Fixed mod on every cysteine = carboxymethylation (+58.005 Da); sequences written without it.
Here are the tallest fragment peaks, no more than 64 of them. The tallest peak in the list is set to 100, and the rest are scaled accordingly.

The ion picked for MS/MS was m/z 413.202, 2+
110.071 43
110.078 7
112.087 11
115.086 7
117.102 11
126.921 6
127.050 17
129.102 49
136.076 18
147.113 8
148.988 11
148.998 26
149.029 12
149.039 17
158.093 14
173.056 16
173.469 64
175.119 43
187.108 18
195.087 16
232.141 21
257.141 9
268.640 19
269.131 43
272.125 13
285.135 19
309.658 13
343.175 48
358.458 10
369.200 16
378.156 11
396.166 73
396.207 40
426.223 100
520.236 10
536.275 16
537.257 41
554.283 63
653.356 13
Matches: {"GDVQGHGR": 0.99}
Modifications: none | Monoisotopic mass: 824.3889 Da | Intensity explained: 46% | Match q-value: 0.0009 | Source protein: Cytospin-B (SPECC1, Q5M775) | Position in protein: 768-775 | Protein's organism: Homo sapiens | Order taken from the database: G1-D2
What each peak is: 175.119 y1; 232.141 y2; 369.200 y3; 426.223 y4; 554.283 y5; 653.356 y6; 173.056 b2; 272.125 b3; 158.093 y1-17; 537.257 y5-17; 269.131 y5-17^2+; 195.087 internal-GH; 110.071 immonium H; 112.087 immonium R-17

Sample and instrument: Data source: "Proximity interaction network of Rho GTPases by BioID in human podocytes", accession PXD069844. The sample was sourced from Homo sapiens. Recorded for this sample: material: immortalized podocytes, streptavidin pulldown. Protein digestion was performed with trypsin. Data were collected on Orbitrap Fusion.